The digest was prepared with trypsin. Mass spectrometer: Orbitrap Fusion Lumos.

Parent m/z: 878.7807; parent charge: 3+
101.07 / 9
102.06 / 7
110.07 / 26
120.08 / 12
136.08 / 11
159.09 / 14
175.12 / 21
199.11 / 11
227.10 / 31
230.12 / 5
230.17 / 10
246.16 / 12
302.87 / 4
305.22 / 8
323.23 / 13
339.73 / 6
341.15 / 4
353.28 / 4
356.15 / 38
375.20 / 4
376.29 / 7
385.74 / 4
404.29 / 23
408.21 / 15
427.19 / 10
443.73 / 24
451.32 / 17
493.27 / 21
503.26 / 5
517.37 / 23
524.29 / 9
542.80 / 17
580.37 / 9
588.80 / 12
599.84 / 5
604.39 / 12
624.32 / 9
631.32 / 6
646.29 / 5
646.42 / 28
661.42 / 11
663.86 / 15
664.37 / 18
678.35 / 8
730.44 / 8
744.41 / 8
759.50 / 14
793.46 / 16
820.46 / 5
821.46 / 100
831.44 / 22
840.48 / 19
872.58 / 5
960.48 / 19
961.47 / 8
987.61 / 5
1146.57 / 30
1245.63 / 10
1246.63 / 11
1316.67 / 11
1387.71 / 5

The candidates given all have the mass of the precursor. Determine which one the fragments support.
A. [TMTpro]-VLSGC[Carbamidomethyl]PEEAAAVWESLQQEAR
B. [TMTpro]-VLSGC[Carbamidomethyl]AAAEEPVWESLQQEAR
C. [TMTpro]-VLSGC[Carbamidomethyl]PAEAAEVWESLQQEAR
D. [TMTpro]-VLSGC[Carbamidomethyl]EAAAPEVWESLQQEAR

A, sequence [TMTpro]-VLSGC[Carbamidomethyl]PEEAAAVWESLQQEAR.

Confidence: confident
Assignments: 101.07 [immonium Q], 102.06 [immonium E], 159.09 [immonium W], 175.12 [y(1)], 246.16 [y(2)], 305.22 [tag ion], 356.15 [PEE internal], 375.20 [y(3)], 376.29 [a(1)], 404.29 [b(1)], 427.19 [PEEA internal], 503.26 [y(4)], 517.37 [b(2)], 604.39 [b(3)], 631.32 [y(5)], 661.42 [b(4)], 744.41 [y(6)], 793.46 [a(5)], 821.46 [b(5)], 831.44 [y(7)], 960.48 [y(8)], 1146.57 [y(9)], 1245.63 [y(10)], 1246.63 [y(10) iso1], 1316.67 [y(11)], 1387.71 [y(12)]